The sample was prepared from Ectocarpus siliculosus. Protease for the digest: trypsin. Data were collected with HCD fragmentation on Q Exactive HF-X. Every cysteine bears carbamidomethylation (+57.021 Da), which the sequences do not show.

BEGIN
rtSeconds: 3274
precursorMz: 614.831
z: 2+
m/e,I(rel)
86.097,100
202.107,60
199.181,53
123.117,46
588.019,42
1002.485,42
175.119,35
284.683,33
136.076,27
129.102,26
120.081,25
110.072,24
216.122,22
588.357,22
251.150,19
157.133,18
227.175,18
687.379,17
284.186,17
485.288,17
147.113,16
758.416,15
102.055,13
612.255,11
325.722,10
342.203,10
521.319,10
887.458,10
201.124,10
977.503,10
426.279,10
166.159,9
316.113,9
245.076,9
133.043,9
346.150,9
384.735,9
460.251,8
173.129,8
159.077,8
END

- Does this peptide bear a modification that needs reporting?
  Nope.

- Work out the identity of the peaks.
  y1 175.119; y4 460.251; y6 687.379; y7 758.416; y8 887.458; y9 1002.485; b2 227.175; b3 342.203; a2 199.181; internal DEA 316.113; imm(L/I) 86.097; imm(E) 102.055

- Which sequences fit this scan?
  LLDEAVQAVDR
Est. probability: 0.99
Alternative assignments: n/a

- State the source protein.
  HECT domain-containing protein (Esi_0112_0034, D8LCZ5), residues 4941 to 4951.

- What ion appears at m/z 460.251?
  Ion y4 is the peak at m/z 460.251: the last 4 residues (AVDR), charge 1+.

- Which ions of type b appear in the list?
  b2 and b3.

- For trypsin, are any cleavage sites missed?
  Missed cleavages: none.